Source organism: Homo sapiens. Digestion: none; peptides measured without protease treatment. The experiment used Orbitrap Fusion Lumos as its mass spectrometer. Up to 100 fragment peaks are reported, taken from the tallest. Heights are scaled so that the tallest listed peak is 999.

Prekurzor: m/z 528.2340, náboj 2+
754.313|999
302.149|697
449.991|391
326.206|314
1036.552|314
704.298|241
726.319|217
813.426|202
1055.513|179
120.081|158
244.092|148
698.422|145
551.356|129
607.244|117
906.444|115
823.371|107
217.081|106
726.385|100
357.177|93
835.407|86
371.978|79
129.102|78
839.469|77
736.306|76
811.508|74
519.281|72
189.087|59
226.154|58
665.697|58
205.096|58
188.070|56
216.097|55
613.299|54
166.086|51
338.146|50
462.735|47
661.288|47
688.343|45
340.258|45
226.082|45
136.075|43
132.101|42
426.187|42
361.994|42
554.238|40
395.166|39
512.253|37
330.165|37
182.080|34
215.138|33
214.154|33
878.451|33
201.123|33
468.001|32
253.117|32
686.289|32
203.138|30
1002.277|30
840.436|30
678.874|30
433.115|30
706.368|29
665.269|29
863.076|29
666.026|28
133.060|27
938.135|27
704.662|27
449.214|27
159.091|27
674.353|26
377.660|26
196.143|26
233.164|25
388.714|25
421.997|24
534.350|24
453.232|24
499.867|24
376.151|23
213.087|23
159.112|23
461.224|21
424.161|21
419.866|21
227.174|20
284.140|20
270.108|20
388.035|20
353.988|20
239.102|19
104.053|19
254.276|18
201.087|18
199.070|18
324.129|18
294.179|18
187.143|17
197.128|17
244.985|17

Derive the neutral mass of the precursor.
The m/z less the proton mass (1.00728), all multiplied by 2, is 1054.453 Da.

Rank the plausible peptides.
AEHGPDFPW
P(correct): 0.99
Other contenders: none

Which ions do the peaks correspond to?
120.08: immonium F
159.09: immonium W
201.09: b2
205.10: y1
270.11: int GPD
284.14: y2-H2O
302.15: y2
324.13: int EHG
338.15: b3
377.66: b7²⁺
395.17: b4
426.19: b8²⁺
449.21: y3
607.24: b6
726.32: a7
736.31: b7-H2O
754.31: b7
Probably co-isolated: SEIITSMKF, charge 2, m/z 528.28; its peaks: y1 166.09, b2 217.08, y2 294.18, b3 330.17, y4 512.25, y5 613.30, y6 726.39, y7 839.47